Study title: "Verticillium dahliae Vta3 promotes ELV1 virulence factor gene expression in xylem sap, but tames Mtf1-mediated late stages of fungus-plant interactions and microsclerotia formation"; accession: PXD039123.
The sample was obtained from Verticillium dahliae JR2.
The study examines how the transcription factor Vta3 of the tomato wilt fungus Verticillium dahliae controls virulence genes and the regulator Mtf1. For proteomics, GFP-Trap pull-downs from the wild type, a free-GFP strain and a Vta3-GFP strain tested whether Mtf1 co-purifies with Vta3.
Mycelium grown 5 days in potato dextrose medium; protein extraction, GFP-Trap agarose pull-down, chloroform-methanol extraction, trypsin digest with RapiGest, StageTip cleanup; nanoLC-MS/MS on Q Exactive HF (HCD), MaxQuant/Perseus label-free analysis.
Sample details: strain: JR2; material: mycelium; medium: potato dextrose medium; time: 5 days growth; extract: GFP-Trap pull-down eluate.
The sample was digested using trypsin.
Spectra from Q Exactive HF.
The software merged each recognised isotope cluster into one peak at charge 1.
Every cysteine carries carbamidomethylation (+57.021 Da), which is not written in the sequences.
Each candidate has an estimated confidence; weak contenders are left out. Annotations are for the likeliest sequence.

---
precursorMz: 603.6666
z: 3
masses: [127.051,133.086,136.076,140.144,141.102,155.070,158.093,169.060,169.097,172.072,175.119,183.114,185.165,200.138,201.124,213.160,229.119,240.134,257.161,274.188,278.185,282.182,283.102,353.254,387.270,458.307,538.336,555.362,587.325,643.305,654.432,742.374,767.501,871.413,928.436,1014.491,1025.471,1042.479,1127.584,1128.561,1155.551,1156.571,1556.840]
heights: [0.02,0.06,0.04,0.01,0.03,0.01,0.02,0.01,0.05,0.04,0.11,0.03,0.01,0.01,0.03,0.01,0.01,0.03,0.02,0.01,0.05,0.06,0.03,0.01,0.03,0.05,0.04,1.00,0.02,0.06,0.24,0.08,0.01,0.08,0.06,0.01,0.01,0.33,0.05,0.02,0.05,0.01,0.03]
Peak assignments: 175.119 [y1 +R] | 274.188 [y2 +V] | 387.270 [y3 +L] | 458.307 [y4 +A] | 555.362 [y5 +P] | 278.185 [y5++] | 654.432 [y6 +V] | 229.119 [b2 +DI] | 643.305 [b5 +REE] | 742.374 [b6 +V] | 871.413 [b7 +E] | 928.436 [b8 +G] | 1042.479 [b9 +N] | 1155.551 [b10 +I] | 158.093 [y1-NH3] | 257.161 [y2-NH3] | 538.336 [y5-NH3] | 201.124 [a2] | 1014.491 [a9] | 141.102 [PA-CO internal] | 169.097 [PA internal] | 172.072 [GN internal] | 185.165 [IV-CO internal] | 213.160 [IV internal] | 282.182 [PAL internal]
First choice: DIREEVEGNIVPALVR (0.99)
Modified residues: none; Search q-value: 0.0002; Measured neutral mass: 1807.978 Da